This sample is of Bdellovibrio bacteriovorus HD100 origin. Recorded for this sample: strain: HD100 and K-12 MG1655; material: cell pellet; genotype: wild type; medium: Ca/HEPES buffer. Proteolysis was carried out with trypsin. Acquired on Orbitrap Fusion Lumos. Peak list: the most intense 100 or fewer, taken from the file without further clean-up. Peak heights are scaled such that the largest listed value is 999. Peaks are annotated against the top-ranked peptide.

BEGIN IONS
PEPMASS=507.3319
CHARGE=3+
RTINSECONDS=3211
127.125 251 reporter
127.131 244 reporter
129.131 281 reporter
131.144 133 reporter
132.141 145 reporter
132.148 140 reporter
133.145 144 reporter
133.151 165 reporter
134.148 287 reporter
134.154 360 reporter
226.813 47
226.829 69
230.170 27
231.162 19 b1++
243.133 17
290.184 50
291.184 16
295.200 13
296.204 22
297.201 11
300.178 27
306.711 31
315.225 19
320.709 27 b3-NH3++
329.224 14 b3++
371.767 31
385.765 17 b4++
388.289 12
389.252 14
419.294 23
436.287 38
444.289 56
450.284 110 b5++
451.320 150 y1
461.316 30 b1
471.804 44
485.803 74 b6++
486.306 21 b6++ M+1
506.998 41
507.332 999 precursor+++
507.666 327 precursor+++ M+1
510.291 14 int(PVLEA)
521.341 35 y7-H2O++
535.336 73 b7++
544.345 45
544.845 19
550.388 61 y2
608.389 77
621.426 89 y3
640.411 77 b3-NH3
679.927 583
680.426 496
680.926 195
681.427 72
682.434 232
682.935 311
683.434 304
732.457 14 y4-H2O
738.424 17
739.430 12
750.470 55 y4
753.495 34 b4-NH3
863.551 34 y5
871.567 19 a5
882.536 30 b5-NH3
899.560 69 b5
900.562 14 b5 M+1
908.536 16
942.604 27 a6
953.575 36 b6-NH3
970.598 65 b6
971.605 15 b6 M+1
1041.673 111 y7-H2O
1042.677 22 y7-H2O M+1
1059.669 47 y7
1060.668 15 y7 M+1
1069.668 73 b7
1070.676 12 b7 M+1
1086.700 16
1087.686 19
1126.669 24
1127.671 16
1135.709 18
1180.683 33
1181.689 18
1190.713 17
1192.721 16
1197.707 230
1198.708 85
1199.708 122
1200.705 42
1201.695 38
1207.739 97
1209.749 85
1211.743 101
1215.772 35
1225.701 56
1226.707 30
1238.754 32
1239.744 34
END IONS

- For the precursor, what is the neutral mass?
  1518.974 Da, calculated as (m/z − 1.00728) × 3.

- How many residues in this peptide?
  8 residues.

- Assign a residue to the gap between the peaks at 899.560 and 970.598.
  Measured gap 71.038 versus residue mass 71.037: a match to alanine (A).

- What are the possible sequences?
    [TMTpro]-RPVLEAVK[TMTpro]: high, 99%